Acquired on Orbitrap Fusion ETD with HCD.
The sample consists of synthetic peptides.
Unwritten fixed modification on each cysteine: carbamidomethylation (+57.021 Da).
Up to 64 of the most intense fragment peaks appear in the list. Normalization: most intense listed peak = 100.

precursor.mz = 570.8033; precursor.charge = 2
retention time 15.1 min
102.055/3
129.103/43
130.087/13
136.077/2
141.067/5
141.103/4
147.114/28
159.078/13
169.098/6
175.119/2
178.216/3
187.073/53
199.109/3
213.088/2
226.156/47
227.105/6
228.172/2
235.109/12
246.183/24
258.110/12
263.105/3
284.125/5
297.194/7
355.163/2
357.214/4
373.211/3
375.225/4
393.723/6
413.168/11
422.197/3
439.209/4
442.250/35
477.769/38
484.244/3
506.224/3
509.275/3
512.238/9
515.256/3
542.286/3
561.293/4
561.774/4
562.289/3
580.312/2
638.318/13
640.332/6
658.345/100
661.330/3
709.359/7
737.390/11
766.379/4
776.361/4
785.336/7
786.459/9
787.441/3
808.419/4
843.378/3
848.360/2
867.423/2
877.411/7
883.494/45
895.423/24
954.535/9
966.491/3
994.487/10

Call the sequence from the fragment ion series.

The precursor appears at m/z 570.8033 with charge 2+; its neutral mass is 1139.592 Da.

Reading the y ions from the C-terminus, with water plus a proton (19.018) as the start:
y1 147.114: +128.096 = K
y2 246.183: +99.069 = V
y3 375.225: +129.042 = E
y 561.293: +186.068 = a mass that would fit W, or A + D, or E + G
y 658.345: +97.052 = P
y 883.494: +225.149 = a mass that would fit K + P
y 954.535: +71.041 = A
Going from the last y ion to the whole peptide (MH+): 186.06 = a mass that would fit W, or A + D, or E + G

Stepping through the b ions from the N-terminus, beginning from a proton (1.007):
b 187.073: +186.066 = a mass that would fit W, or A + D, or E + G
b 258.110: +71.037 = A
b 355.163: +97.053 = P
b 580.312: +225.149 = a mass that would fit K + P
b 766.379: +186.067 = a mass that would fit W, or A + D, or E + G
b 895.423: +129.044 = E
b 994.487: +99.064 = V
MH+ - H2O - last b ion: 128.10 = K

Given the precursor mass, the b ion at 355.163 and the y ion at 658.345 break bonds that are 128.10 apart: K

Partial sequence: [186.066]APKP[186.067]EVK.

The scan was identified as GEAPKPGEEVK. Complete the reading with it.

186.066 Da is GE, whose residues add up to 186.064.
186.067 Da is GE, whose residues add up to 186.064.
Peptide mass: 1139.582 Da (calculated).

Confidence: confident, 99%
Fragment assignments: 147.114 is y1 | 246.183 is y2 | 375.225 is y3 | 561.293 is y5 | 658.345 is y6 | 393.723 is y7^2 | 883.494 is y8 | 442.250 is y8^2 | 954.535 is y9 | 477.769 is y9^2 | 542.286 is y10^2 | 187.073 is b2 | 258.110 is b3 | 355.163 is b4 | 580.312 is b6 | 766.379 is b8 | 895.423 is b9 | 994.487 is b10 | 129.103 is y1-H2O | 130.087 is y1-NH3 | 228.172 is y2-H2O | 357.214 is y3-H2O | 640.332 is y6-H2O | 877.411 is b9-H2O | 439.209 is b9-H2O^2 | 159.078 is a2 | 867.423 is a9 | 966.491 is a10 | 562.289 is p-NH3^2 | 141.103 is AP-CO internal | 169.098 is AP internal | 226.156 is PK internal | 284.125 is PGE internal | 297.194 is APK internal | 413.168 is PGEE internal | 509.275 is PKPGE internal | 512.238 is PGEEV internal | 638.318 is PKPGEE internal | 102.055 is immonium E